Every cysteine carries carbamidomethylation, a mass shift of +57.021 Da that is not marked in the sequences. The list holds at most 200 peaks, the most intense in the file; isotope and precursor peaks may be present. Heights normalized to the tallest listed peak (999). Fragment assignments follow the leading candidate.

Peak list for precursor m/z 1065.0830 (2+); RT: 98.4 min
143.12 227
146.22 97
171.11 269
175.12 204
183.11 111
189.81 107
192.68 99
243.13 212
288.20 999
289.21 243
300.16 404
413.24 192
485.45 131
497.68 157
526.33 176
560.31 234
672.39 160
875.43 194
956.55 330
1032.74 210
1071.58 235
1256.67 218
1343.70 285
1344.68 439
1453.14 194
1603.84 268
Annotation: a2 143.12; b2 171.11; y1 175.12; internal IE 243.13; y2 288.20; y2 isotope 289.21; b3 300.16; b4 413.24; b5 526.33; y9 956.55; y10 1071.58; y12 1256.67; y13 1343.70; y15 1603.84
Sequence: GIEIIFLSNADNLGAVVDLR
Confidence in the match: very strong
Competing matches: -
Elemental formula: C95H157N25O30; Theoretical neutral mass: 2128.1528 Da; Precursor mass error: -0.6 ppm; Matched intensity: 67%; Species: Madurella mycetomatis; Precursor neutral mass: 2128.151 Da

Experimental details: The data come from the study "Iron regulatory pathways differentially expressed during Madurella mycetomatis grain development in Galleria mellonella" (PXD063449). Taxon: Madurella mycetomatis. Sample details: strain: MM55; material: mycelia; treatment: iron limitation; time: 7 days; medium: iron-deplete yeast nitrogen base with glucose and glutamine, pH 6.5; extract: SDS lysate, FASP tryptic digest. The protein sample was treated with trypsin for digestion. Precursors were fragmented using HCD; instrument: Q Exactive.